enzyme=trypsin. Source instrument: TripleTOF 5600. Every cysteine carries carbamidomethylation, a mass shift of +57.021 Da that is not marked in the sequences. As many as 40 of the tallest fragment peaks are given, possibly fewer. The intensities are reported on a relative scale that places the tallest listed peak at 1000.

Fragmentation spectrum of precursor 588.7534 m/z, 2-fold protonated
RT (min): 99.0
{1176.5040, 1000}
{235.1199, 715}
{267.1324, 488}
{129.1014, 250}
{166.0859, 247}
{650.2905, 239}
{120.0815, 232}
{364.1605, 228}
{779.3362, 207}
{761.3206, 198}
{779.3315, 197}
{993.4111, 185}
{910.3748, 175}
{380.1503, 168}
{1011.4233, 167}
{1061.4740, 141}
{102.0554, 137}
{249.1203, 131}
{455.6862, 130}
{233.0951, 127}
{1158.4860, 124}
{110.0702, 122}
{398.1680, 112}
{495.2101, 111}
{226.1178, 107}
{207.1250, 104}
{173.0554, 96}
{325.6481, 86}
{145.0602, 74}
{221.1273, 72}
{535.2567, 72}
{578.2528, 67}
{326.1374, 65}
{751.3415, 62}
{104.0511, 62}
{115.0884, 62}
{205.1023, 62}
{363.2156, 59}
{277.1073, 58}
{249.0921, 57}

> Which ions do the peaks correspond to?
102.0554 (immonium E), 104.0511 (immonium M), 110.0702 (immonium H), 120.0815 (immonium F), 145.0602 (a2), 166.0859 (y1), 173.0554 (b2), 205.1023 (MT-CO internal), 207.1250 (PH-CO internal), 233.0951 (MT internal), 235.1199 (PH internal), 249.1203 (y2-H2O), 267.1324 (y2), 325.6481 (b6 2+), 363.2156 (KPH internal), 364.1605 (PHE internal), 398.1680 (y3), 455.6862 (b8 2+), 495.2101 (b5-H2O), 650.2905 (b6), 751.3415 (a7), 761.3206 (y6), 779.3315 (b7), 910.3748 (b8), 993.4111 (b9-H2O), 1011.4233 (b9), 1061.4740 (y9), 1176.5040 (precursor)

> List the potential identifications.
DGDKPHEMTF (99%)

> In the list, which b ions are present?
b2, b6, b7, b8 and b9.

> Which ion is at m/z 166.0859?
The ion at m/z 166.0859 is y1, corresponding to the last residue (F), charge 1+.